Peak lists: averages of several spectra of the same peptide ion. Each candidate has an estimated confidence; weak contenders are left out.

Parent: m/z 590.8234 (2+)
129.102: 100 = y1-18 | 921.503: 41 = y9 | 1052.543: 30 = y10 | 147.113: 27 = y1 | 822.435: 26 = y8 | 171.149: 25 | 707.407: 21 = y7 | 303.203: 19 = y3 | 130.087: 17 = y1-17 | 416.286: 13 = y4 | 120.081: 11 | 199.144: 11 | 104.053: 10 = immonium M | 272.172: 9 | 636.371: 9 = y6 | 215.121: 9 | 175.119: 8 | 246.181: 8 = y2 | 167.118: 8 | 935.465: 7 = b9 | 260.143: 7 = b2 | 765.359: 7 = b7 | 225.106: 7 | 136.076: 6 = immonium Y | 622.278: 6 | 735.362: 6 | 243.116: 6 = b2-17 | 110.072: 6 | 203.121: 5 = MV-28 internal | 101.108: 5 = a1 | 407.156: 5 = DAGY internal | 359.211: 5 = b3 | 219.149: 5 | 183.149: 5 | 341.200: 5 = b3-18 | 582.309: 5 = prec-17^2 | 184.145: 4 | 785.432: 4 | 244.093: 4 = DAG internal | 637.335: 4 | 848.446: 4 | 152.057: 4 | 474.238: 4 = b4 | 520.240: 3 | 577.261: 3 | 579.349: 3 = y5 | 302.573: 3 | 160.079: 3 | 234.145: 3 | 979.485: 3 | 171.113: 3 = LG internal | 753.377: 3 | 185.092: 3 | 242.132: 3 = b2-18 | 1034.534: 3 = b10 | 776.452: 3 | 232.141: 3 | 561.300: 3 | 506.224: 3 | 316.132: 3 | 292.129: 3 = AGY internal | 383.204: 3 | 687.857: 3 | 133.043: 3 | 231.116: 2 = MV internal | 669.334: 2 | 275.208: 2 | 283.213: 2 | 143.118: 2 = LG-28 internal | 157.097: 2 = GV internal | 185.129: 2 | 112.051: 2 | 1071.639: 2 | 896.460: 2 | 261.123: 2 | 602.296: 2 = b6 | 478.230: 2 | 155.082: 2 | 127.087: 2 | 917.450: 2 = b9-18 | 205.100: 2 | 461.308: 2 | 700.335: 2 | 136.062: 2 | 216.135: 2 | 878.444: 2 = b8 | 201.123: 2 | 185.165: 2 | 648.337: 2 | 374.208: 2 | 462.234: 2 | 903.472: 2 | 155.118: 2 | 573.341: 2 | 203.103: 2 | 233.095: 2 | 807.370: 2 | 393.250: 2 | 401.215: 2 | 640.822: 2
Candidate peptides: {"KMVDAGYLGVK": 0.99}
PTMs: none; Theoretical neutral mass: 1179.6322 Da; Intensity explained: 63%; Cleavages seen: 10 of 10; Order taken from the database: none

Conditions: Source species: Escherichia coli. Spectra were acquired by HCD fragmentation.